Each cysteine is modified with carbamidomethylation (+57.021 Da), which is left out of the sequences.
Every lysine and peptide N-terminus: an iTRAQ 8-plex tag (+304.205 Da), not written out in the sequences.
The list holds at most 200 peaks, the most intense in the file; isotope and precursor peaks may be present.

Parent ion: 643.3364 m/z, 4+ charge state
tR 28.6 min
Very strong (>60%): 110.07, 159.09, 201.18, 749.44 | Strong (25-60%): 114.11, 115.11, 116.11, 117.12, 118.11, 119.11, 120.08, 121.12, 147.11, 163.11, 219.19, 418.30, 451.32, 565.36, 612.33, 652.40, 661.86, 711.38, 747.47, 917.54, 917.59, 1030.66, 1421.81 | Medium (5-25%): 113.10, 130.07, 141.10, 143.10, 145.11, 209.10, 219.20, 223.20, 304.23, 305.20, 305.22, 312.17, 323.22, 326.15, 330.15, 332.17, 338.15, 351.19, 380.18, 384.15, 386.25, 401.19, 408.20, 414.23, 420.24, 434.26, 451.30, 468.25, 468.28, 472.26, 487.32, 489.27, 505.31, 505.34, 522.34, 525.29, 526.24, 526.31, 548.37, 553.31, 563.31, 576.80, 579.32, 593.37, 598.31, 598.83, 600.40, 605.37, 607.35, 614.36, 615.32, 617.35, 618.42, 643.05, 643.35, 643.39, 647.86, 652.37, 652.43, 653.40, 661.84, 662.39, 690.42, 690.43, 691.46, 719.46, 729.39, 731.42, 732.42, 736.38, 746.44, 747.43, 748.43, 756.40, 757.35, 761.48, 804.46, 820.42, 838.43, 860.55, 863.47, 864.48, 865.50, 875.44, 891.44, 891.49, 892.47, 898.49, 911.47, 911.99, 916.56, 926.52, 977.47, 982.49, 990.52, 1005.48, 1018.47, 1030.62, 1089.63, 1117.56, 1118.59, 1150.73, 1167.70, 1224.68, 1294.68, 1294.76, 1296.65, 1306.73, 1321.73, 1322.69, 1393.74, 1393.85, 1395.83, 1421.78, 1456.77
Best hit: YGPNRPYAVVWVDPSNK
Probability: 99%
Alternatives: none
Theoretical neutral mass: 2569.3903 Da
Precursor mass error: -28.7 ppm
Explained intensity: 30%
Protein match: C2 domain-containing protein (Ahy_A05g021939, A0A445CZ41)
Residues: 24-40
Measured neutral mass: 2569.316 Da
Peak identities: y1 at 451.32, y2 at 565.36, y3 at 652.40, y4 at 749.44, y5 at 864.48, b1 at 468.28, b2 at 525.29, b4 at 736.38, b7++ at 576.80, b8++ at 612.33, b9 at 1322.69, b9++ at 661.86, b10 at 1421.78, b13++ at 911.47, y4-H2O at 731.42, y4-NH3 at 732.42, imm W at 159.09, reporter ion at 113.10, reporter ion at 114.11, reporter ion at 115.11, reporter ion at 116.11, reporter ion at 117.12, reporter ion at 118.11, reporter ion at 119.11, y3 13C at 653.40

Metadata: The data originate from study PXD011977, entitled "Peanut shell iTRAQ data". The sample was obtained from Arachis hypogaea. Sample details: run type: fraction series; material: shell; extract: high-pH reversed-phase peptide fraction; itraq channels: mixed treatment conditions. Digestion of the proteins employed trypsin. MS used: TripleTOF 5600.